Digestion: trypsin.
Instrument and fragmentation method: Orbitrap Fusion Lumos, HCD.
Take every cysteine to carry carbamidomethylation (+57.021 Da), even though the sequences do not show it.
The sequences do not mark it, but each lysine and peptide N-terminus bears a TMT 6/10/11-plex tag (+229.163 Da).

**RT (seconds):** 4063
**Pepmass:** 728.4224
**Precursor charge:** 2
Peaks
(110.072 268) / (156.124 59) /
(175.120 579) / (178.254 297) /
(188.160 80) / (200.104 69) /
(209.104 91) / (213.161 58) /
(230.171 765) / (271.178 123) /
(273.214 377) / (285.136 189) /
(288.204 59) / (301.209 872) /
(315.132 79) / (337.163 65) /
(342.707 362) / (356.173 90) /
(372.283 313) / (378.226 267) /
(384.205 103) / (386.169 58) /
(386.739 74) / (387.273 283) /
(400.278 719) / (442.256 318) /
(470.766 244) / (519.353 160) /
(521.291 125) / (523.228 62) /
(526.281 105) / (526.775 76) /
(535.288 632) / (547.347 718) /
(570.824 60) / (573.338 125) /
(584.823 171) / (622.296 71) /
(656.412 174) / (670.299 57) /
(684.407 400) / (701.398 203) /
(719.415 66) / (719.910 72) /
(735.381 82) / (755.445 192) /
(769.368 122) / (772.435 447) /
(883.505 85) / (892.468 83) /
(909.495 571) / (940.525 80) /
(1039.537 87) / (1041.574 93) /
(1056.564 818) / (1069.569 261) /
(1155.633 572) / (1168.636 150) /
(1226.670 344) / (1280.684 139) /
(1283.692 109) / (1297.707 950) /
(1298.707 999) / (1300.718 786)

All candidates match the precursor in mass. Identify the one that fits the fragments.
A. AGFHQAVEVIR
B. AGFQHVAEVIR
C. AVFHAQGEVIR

Selected: C, AVFHAQGEVIR. Matched b and y ion counts: 11 for A, 11 for B and 23 for C.

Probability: 99%
Marked peaks:
301.21 → b1+
1056.56 → y9+
230.17 → cleaved tag
400.28 → b2+
547.35 → b3+
535.29 → b8++
175.12 → y1+
1155.63 → y10+
909.50 → y8+
772.44 → y7+
684.41 → b4+
273.21 → a1+
442.26 → b6++
372.28 → a2+
387.27 → y3+
110.07 → immonium H
378.23 → b5++
1069.57 → b8+
470.77 → b7++
701.40 → y6+
755.45 → b5+
285.14 → int. FH
656.41 → a4+
584.82 → b9++
519.35 → a3+
1168.64 → b9+
573.34 → y5+
271.18 → y2-NH3+
526.28 → b8-H2O++
384.21 → int. VFH
1041.57 → a8+
209.10 → int. HA
356.17 → int. FHA
1039.54 → y9-NH3+
883.51 → b6+
892.47 → y8-NH3+
940.53 → b7+
315.13 → int. QGE
526.78 → b8-NH3++
719.91 → prec-NH3++
200.10 → int. AQ
719.42 → prec-H2O++
337.16 → int. HAQ
288.20 → y2+
213.16 → int. VI
386.17 → int. AQGE